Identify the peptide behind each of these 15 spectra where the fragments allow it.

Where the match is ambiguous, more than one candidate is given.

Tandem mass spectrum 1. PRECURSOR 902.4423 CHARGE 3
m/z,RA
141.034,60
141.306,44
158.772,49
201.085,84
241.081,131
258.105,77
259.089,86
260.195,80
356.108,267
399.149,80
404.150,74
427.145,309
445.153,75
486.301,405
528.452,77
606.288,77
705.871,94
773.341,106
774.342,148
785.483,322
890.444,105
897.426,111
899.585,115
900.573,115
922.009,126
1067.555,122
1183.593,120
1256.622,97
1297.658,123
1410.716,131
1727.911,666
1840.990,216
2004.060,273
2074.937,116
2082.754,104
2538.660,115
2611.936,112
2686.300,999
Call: QEDAEEYLGFILNGLHEEMLNLK
Estimated probability: 0.90
Chemical formula: C120H185N29O40S; Backbone bonds with an ion: 8 of 22; Taxon: Homo sapiens; Precursor neutral mass: 2704.305 Da; Order taken from the database: Q1-E2, D3-E6, G9-I11, G14-N21, L22-K23
Fragment annotation:
| m/z | ion |
|---|---|
| 241.081 | b2-NH3 |
| 258.105 | b2 |
| 260.195 | y2 |
| 356.108 | b3-NH3 |
| 427.145 | b4-NH3 |
| 445.153 | internal EDAE |
| 705.871 | y12++ |
| 1183.593 | y10 |
| 1297.658 | y11 |
| 1410.716 | y12 |
| 1727.911 | y15 |
| 1840.990 | y16 |
| 2004.060 | y17 |

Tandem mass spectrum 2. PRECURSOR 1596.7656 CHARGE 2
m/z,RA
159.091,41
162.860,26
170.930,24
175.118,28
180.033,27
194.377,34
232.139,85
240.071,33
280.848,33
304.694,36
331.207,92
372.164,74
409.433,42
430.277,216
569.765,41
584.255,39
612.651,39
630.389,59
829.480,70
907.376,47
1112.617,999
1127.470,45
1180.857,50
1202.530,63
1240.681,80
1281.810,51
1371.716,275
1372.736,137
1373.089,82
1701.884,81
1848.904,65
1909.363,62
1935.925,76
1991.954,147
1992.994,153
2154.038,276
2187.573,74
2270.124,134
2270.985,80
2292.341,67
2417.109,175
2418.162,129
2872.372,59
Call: GQWLSGFFDYGSFSEIMQPWAQTVVVGR
Estimated probability: 0.90
Chemical formula: C149H210N36O41S; Backbone bonds with an ion: 10 of 27; Taxon: Homo sapiens; Precursor neutral mass: 3191.517 Da; Order taken from the database: G1-W3, L4-I16, P19-W20, A21-Q22, T23-V24
Fragment annotation:
| m/z | ion |
|---|---|
| 159.091 | immonium W |
| 175.118 | y1 |
| 232.139 | y2 |
| 331.207 | y3 |
| 372.164 | b3 |
| 430.277 | y4 |
| 630.389 | y6 |
| 829.480 | y8 |
| 1112.617 | y10 |
| 1240.681 | y11 |
| 1371.716 | y12 |

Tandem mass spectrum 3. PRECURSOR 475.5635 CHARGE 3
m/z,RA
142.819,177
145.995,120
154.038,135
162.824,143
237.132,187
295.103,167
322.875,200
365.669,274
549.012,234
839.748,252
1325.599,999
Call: VHDSQKPQDQDK
Estimated probability: 0.90
Chemical formula: C58H93N19O23; Backbone bonds with an ion: 3 of 11; Taxon: Homo sapiens; Precursor neutral mass: 1423.669 Da; Order taken from the database: D3-K6, P7-K12
Fragment annotation:
| m/z | ion |
|---|---|
| 237.132 | b2 |
| 365.669 | y6++ |
| 1325.599 | y11 |

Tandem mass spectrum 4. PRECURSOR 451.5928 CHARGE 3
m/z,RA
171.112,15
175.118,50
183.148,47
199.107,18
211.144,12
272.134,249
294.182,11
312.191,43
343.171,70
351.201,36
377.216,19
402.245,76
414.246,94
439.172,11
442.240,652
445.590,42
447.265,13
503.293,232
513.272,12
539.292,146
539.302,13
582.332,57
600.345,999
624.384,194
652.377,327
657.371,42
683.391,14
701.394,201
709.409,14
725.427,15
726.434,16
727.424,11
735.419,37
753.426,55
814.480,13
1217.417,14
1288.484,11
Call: unassigned
Precursor neutral mass: 1351.757 Da

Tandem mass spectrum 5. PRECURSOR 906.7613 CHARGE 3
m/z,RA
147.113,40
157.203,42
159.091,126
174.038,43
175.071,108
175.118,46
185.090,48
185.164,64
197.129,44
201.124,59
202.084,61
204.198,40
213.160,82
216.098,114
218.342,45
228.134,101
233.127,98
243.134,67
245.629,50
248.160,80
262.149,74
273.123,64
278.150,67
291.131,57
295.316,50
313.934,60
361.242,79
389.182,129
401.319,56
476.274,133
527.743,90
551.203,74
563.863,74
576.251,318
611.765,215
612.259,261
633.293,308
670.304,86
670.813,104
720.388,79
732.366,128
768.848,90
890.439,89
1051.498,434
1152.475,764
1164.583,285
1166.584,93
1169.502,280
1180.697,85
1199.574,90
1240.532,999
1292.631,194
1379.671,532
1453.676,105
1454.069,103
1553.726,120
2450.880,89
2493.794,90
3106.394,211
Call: QYSHHSSVQDAVSQLDSELMDITK
Estimated probability: 0.99
Chemical formula: C114H180N32O43S; Backbone bonds with an ion: 12 of 23; Taxon: Homo sapiens; Precursor neutral mass: 2717.262 Da; Order taken from the database: Q1-Q9, D16-E18, L19-M20
Fragment annotation:
| m/z | ion |
|---|---|
| 147.113 | y1 |
| 175.071 | internal SS |
| 216.098 | internal SQ |
| 228.134 | internal VQ |
| 243.134 | internal EL |
| 248.160 | y2 |
| 361.242 | y3 |
| 476.274 | y4 |
| 527.743 | b9++ |
| 576.251 | b10-H2O++ |
| 611.765 | b11-H2O++ |
| 612.259 | b11-NH3++ |
| 670.304 | b12++ |
| 720.388 | y6 |
| 768.848 | b14-H2O++ |
| 1051.498 | y9 |
| 1152.475 | b10-NH3 |
| 1164.583 | y10 |
| 1169.502 | b10 |
| 1240.532 | b11 |
| 1292.631 | y11 |
| 1379.671 | y12 |

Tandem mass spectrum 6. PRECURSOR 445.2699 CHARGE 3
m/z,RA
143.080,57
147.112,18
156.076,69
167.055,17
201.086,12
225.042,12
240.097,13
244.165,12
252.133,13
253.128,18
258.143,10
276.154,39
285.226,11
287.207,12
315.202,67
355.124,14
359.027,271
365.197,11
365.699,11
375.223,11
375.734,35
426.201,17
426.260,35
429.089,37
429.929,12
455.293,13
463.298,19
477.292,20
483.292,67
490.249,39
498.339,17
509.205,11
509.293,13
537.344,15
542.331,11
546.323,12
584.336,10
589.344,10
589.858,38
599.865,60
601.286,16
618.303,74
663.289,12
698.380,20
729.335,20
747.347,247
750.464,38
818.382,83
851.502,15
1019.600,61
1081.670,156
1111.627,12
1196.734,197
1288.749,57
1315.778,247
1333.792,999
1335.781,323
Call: KVSGHPNIIQLK
Estimated probability: 0.85
Chemical formula: C60H104N18O16; Backbone bonds with an ion: 3 of 11; Taxon: Homo sapiens; Precursor neutral mass: 1332.788 Da; Order taken from the database: K1-S3, G4-H5, P6-L11
Fragment annotation:
| m/z | ion |
|---|---|
| 147.112 | y1 |
| 287.207 | a3 |
| 315.202 | b3 |
| 509.293 | b5 |
| 1019.600 | y9 |
| 1333.792 | precursor |

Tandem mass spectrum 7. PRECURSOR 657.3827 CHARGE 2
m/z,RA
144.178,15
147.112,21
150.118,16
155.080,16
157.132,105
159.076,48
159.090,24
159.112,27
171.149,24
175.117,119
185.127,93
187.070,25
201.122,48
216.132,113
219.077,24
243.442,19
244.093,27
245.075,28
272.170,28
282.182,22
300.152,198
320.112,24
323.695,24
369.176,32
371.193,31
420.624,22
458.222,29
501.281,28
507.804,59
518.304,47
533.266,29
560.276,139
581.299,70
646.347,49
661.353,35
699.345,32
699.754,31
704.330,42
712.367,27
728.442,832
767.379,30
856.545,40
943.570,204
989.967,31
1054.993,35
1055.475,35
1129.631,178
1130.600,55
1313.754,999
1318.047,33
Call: ALDASKPLPVFR
Estimated probability: 0.99
Chemical formula: C61H100N16O16; Backbone bonds with an ion: 7 of 11; Taxon: Homo sapiens; Precursor neutral mass: 1312.751 Da; Order taken from the database: A1-L2, P7-L8, P9-F11
Fragment annotation:
| m/z | ion |
|---|---|
| 157.132 | a2 |
| 159.076 | internal AS |
| 175.117 | y1 |
| 185.127 | b2 |
| 187.070 | internal DA |
| 216.132 | internal SK |
| 300.152 | b3 |
| 371.193 | b4 |
| 458.222 | b5 |
| 501.281 | y4-NH3 |
| 507.804 | y9++ |
| 518.304 | y4 |
| 728.442 | y6 |
| 856.545 | y7 |
| 943.570 | y8 |
| 1129.631 | y10 |
| 1313.754 | precursor |

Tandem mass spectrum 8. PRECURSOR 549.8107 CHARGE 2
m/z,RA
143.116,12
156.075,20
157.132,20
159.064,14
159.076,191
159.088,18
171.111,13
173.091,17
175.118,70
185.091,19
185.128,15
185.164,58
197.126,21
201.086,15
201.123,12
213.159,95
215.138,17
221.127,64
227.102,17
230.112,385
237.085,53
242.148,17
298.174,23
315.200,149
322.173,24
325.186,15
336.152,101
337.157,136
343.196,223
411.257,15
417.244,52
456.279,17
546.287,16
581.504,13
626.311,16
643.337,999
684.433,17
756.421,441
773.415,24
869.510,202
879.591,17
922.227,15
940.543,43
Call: TGAIIPELER
Estimated probability: 0.99
Chemical formula: C48H83N13O16; Backbone bonds with an ion: 7 of 9; Taxon: Homo sapiens; Precursor neutral mass: 1097.607 Da; Order taken from the database: T1-G2, L8-E9
Fragment annotation:
| m/z | ion |
|---|---|
| 157.132 | internal AI-CO |
| 159.076 | b2 |
| 175.118 | y1 |
| 185.128 | internal AI |
| 227.102 | internal PE |
| 230.112 | b3 |
| 242.148 | internal GAI |
| 315.200 | a4 |
| 322.173 | y5++ |
| 325.186 | b4-H2O |
| 343.196 | b4 |
| 417.244 | y3 |
| 456.279 | b5 |
| 546.287 | y4 |
| 626.311 | y5-NH3 |
| 643.337 | y5 |
| 756.421 | y6 |
| 869.510 | y7 |
| 940.543 | y8 |

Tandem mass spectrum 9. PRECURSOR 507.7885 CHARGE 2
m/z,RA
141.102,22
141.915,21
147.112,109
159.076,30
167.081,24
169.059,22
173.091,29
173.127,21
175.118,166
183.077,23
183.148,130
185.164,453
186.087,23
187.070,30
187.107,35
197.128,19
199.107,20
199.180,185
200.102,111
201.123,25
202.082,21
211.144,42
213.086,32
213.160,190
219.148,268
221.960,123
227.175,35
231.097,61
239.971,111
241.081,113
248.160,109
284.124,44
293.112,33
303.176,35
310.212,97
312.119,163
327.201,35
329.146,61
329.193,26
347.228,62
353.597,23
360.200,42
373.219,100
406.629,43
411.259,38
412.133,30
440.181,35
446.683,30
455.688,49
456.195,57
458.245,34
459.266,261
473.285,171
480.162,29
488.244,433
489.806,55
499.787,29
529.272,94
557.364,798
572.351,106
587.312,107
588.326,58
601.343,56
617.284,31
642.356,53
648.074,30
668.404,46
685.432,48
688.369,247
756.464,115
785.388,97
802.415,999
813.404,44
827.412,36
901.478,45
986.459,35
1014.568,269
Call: LVNSQGQLR
Estimated probability: 0.99
Chemical formula: C42H75N15O14; Backbone bonds with an ion: 6 of 8; Taxon: Homo sapiens; Precursor neutral mass: 1013.562 Da; Order taken from the database: G6-L8
Fragment annotation:
| m/z | ion |
|---|---|
| 175.118 | y1 |
| 185.164 | a2 |
| 213.160 | b2 |
| 327.201 | b3 |
| 473.285 | y4 |
| 601.343 | y5 |
| 688.369 | y6 |
| 785.388 | y7-NH3 |
| 802.415 | y7 |
| 901.478 | y8 |
| 1014.568 | precursor |

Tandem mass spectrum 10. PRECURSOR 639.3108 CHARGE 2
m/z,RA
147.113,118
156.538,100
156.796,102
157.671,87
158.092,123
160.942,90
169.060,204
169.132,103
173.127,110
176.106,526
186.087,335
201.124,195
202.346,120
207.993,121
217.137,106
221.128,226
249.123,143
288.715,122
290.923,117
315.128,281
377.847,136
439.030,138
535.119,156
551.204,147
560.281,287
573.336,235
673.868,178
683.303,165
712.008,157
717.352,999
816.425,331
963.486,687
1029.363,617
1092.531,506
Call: GQEFVDEIQGR
Estimated probability: 0.90
Chemical formula: C54H84N16O20; Backbone bonds with an ion: 4 of 10; Taxon: Homo sapiens; Precursor neutral mass: 1276.607 Da; Order taken from the database: G1-Q2, D6-R11
Fragment annotation:
| m/z | ion |
|---|---|
| 158.092 | a2 |
| 169.060 | b2-NH3 |
| 186.087 | b2 |
| 315.128 | b3 |
| 717.352 | y6 |
| 816.425 | y7 |
| 963.486 | y8 |
| 1092.531 | y9 |

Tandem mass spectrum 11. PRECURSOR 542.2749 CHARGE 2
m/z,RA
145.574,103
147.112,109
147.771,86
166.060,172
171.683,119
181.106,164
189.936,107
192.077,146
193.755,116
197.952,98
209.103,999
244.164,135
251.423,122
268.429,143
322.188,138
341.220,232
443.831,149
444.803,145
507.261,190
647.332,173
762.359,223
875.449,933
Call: AHLDSGPSTAK
Estimated probability: 0.90
Chemical formula: C45H74N14O17; Backbone bonds with an ion: 4 of 10; Taxon: Homo sapiens; Precursor neutral mass: 1082.535 Da; Order taken from the database: A1-H2, S5-A10
Fragment annotation:
| m/z | ion |
|---|---|
| 147.112 | y1 |
| 181.106 | a2 |
| 209.103 | b2 |
| 322.188 | b3 |
| 647.332 | y7 |
| 762.359 | y8 |
| 875.449 | y9 |

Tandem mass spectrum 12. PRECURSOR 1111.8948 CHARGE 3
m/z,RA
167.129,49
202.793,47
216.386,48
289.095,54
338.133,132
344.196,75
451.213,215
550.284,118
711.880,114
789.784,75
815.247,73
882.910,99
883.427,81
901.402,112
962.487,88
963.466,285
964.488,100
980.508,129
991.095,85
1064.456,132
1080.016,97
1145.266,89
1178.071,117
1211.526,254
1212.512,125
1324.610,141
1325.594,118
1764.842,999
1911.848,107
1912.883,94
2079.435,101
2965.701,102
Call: QPELVEGNLPVFVFPTELIFYADDQSTHK
Estimated probability: 0.60
Precursor neutral mass: 3332.663 Da
Fragment annotation:
| m/z | ion |
|---|---|
| 338.133 | b3-NH3 |
| 344.196 | internal PVF |
| 451.213 | y8++ |
| 550.284 | b5-NH3 |
| 882.910 | y15++ |
| 901.402 | y8 |
| 962.487 | b9-H2O |
| 963.466 | b9-NH3 |
| 980.508 | b9 |
| 1064.456 | y9 |
| 1211.526 | y10 |
| 1324.610 | y11 |
| 1764.842 | y15 |

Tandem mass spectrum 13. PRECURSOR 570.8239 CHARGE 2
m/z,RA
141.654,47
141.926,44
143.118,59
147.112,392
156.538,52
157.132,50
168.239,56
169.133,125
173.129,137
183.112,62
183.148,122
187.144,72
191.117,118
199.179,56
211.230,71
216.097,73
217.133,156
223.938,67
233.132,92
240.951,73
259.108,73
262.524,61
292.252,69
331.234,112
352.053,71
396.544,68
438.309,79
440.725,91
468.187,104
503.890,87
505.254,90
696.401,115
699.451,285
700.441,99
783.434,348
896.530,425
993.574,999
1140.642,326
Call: FPLSHLDALK
Estimated probability: 0.99
Chemical formula: C54H85N13O14; Backbone bonds with an ion: 6 of 9; Taxon: Homo sapiens; Precursor neutral mass: 1139.633 Da; Order taken from the database: H5-D7, A8-L9
Fragment annotation:
| m/z | ion |
|---|---|
| 147.112 | y1 |
| 217.133 | a2 |
| 331.234 | y3 |
| 696.401 | y6 |
| 783.434 | y7 |
| 896.530 | y8 |
| 993.574 | y9 |
| 1140.642 | precursor |

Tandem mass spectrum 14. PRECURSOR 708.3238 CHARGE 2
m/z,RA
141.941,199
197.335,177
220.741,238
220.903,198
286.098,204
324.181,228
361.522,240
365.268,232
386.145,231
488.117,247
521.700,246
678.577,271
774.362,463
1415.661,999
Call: QAQAAGDPQGSEEK
Estimated probability: 0.60
Precursor neutral mass: 1414.633 Da
Fragment annotation:
| m/z | ion |
|---|---|
| 774.362 | y7 |

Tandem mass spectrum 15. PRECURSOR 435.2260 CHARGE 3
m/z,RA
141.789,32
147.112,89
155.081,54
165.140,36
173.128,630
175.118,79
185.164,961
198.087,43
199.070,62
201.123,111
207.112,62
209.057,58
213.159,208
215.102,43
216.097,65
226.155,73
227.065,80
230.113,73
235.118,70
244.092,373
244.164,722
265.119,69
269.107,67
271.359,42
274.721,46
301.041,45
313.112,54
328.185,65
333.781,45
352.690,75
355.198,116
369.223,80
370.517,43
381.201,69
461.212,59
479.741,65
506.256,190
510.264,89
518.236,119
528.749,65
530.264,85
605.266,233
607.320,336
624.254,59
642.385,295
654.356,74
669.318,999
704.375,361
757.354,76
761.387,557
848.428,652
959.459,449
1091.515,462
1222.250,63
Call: LVDQSGPPHEPK
Estimated probability: 0.99
Chemical formula: C57H90N16O19; Backbone bonds with an ion: 9 of 11; Taxon: Homo sapiens; Precursor neutral mass: 1302.656 Da; Order taken from the database: L1-V2, H9-E10
Fragment annotation:
| m/z | ion |
|---|---|
| 147.112 | y1 |
| 155.081 | internal GP |
| 185.164 | a2 |
| 198.087 | internal QS-H2O |
| 213.159 | b2 |
| 215.102 | internal VD |
| 216.097 | internal QS |
| 226.155 | y2-H2O |
| 235.118 | internal PH |
| 244.092 | internal DQ |
| 244.164 | y2 |
| 328.185 | b3 |
| 352.690 | y6++ |
| 355.198 | y3-H2O |
| 381.201 | y7++ |
| 461.212 | internal PPHE |
| 479.741 | y9-H2O++ |
| 510.264 | y4 |
| 607.320 | y5 |
| 704.375 | y6 |
| 761.387 | y7 |
| 848.428 | y8 |
| 959.459 | y9-NH3 |
| 1091.515 | y10 |

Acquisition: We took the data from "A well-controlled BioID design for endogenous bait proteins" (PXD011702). This sample is of Homo sapiens origin. The proteins had been digested by trypsin. For these measurements the instrument was Q Exactive. Processing: isotope clusters collapsed and converted to charge 1; other peaks left as measured.